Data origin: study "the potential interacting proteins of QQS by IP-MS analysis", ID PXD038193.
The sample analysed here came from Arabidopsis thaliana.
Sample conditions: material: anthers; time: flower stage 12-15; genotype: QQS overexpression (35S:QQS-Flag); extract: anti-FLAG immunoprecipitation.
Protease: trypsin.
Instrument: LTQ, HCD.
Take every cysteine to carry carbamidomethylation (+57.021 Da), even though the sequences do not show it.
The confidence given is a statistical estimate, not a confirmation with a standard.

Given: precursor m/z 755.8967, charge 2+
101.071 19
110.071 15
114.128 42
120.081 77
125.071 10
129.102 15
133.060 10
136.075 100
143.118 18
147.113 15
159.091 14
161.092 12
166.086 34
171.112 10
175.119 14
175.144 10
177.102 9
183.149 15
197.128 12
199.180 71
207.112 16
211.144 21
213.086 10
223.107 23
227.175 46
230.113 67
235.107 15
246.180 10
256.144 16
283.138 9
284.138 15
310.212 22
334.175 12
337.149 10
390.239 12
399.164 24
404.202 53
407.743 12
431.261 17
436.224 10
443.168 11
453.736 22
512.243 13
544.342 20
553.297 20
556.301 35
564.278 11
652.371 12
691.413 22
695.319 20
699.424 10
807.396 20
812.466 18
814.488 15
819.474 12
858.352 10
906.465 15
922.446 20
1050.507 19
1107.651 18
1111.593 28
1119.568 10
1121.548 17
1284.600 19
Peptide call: LIYAQNLMQSAMK - 90%
Error: +6.9 ppm; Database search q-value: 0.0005
Explained peaks: Imm-Y at 136.075; a_2 at 199.180; b_2 at 227.175; y_6 at 695.319; y_8 at 922.446; y_11 at 1284.600; y_9 at 1050.507; Imm-Q at 101.071; y_10 at 1121.548; y_1 at 147.113; y_1-H2O at 129.102; b_3 at 390.239; y_5 at 564.278; y_4 at 436.224